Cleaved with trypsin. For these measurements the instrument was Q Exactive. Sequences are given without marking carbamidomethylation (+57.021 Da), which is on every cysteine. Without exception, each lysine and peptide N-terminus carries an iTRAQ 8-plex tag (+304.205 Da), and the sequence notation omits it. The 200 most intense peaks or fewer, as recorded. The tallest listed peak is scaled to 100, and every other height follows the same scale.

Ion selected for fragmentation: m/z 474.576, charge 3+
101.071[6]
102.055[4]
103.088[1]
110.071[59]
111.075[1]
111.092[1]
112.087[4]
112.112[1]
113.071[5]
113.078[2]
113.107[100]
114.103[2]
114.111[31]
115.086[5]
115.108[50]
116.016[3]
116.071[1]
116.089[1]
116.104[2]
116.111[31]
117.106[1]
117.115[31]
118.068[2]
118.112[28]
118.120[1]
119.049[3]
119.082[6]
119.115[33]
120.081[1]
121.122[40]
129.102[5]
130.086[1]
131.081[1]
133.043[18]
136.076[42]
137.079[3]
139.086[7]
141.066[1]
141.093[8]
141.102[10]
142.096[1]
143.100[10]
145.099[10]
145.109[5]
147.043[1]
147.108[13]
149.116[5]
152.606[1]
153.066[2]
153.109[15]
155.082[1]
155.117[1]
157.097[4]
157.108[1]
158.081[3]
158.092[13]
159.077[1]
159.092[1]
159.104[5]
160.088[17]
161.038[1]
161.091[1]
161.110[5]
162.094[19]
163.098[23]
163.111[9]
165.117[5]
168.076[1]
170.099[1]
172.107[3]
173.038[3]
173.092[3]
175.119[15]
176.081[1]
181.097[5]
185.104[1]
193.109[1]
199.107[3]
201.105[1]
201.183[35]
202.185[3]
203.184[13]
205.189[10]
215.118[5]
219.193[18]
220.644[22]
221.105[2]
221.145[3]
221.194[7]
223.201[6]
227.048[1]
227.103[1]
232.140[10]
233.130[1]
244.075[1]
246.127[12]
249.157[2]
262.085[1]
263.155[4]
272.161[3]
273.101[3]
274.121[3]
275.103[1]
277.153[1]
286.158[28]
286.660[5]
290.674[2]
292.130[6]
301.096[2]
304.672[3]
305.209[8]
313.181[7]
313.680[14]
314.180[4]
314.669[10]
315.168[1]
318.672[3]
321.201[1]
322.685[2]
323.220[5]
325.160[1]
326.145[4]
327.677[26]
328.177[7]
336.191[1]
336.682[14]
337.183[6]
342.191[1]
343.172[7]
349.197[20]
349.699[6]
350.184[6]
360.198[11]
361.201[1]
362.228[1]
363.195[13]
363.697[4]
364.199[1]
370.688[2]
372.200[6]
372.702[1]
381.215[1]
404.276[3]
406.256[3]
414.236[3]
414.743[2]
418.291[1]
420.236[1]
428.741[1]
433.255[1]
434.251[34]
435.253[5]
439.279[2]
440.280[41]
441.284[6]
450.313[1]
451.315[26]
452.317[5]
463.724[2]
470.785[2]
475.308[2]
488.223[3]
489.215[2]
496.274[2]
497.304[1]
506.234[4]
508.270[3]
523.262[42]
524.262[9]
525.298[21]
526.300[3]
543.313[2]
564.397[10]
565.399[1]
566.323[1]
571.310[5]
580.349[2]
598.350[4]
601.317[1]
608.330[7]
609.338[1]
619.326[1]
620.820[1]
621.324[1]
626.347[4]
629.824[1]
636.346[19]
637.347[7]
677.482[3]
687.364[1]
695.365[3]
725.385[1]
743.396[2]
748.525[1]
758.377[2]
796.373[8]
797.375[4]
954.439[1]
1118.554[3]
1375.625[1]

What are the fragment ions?
m/z 175.12: y1 +R
m/z 232.14: y2 +G
m/z 360.20: y3 +Q
m/z 523.26: y4 +Y
m/z 636.35: y5 +I
m/z 318.67: y5++
m/z 796.37: y6 +C
m/z 954.44: y8 +GT
m/z 525.30: b2 +YG
m/z 626.35: b3 +T
m/z 157.11: y1-H2O
m/z 158.09: y1-NH3
m/z 343.17: y3-NH3
m/z 506.23: y4-NH3
m/z 619.33: y5-NH3
m/z 608.33: b3-H2O
m/z 440.28: a1
m/z 497.30: a2
m/z 598.35: a3
m/z 101.07: imm. Q
m/z 112.09: imm. R-NH3
m/z 133.04: imm. C(cam)
m/z 136.08: imm. Y
m/z 113.11: reporter ion
m/z 114.10: reporter ion
m/z 114.11: reporter ion
m/z 115.11: reporter ion
m/z 116.10: reporter ion
m/z 116.11: reporter ion
m/z 117.11: reporter ion
m/z 117.12: reporter ion
m/z 118.11: reporter ion
m/z 118.12: reporter ion
m/z 119.12: reporter ion
m/z 121.12: reporter ion
m/z 137.08: imm. Y M+1
m/z 361.20: y3 M+1
m/z 441.28: a1 M+1
m/z 524.26: y4 M+1
m/z 526.30: b2 M+1
m/z 609.34: b3-H2O M+1
m/z 637.35: y5 M+1
m/z 797.38: y6 M+1

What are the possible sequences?
  YGTCIYQGR (firm, 99%)